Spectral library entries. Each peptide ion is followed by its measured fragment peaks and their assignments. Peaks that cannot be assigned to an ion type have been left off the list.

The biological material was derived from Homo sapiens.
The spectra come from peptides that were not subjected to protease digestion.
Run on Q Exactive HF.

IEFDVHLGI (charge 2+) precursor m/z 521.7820
110.072	5	Imm-H
120.081	8	Imm-F
132.102	6	y1
215.140	54	a2
243.135	47	b2
251.151	5	int. HL
439.268	22	y4
499.231	18	int. FDVH
538.336	18	y5
653.364	12	y6
741.359	17	b6
782.421	5	y7-H2O
800.433	100	y7
911.465	14	b8
929.475	56	y8
ID confidence: 99%

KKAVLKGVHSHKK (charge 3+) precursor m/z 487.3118
129.103	17	b2++
147.113	4	y1
257.198	3	b2
275.208	1	y2
318.683	2	y5++
396.729	2	y7++
499.301	3	y4
540.388	2	b5
636.359	2	y5
792.450	5	y7
920.545	5	y8
1033.630	6	y9
1132.697	4	y10
1167.715	2	b11-H2O
1185.723	9	b11
1203.735	35	y11
1296.801	5	b12-NH3
1313.820	15	b12
1331.831	48	y12
1459.925	100	prec
ID confidence: 99%

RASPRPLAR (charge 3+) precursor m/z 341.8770
112.087	2	Imm-R-NH3
175.119	7	y1
228.146	2	b2
228.651	3	y4++
246.157	3	y2
287.183	3	a3
315.178	15	b3
359.241	4	y3
412.231	2	b4
439.268	2	y4-NH3
456.294	28	y4
551.307	6	b5-NH3
568.332	8	b5
692.423	5	y6-NH3
709.448	4	y6
750.475	6	a7
778.470	4	b7
796.481	7	y7
821.513	9	a8
849.507	4	b8
850.492	2	y8-NH3
867.518	22	y8
1023.619	100	prec
ID confidence: 99%

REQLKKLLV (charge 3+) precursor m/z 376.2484
118.087	14	y1
231.171	4	y2
286.152	7	b2
414.211	16	b3
483.367	3	int. LKKL
499.300	8	a4
527.295	9	b4
600.446	4	y5
638.364	3	b5-NH3
655.391	22	b5
765.475	12	b6-H2O
783.486	30	b6
868.575	22	a7
878.559	27	b7-H2O
896.570	48	b7
981.659	100	a8
991.643	6	b8-H2O
1009.655	26	b8
1126.734	22	prec
ID confidence: 99%

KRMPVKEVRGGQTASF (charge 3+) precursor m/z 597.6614
120.081	5	Imm-F
166.087	12	y1
235.108	1	y2-H2O
253.119	16	y2
612.367	2	b5
740.462	2	b6
869.506	2	b7
1051.519	1	y10
1124.675	2	b9
1338.783	2	a12
1366.778	12	b12
1439.831	7	a13
1449.816	24	b13-H2O
1467.828	27	b13
1510.868	33	a14
1520.841	13	b14-H2O
1538.863	100	b14
1607.885	42	b15-H2O
1625.896	50	b15
1790.973	16	prec
ID confidence: 99%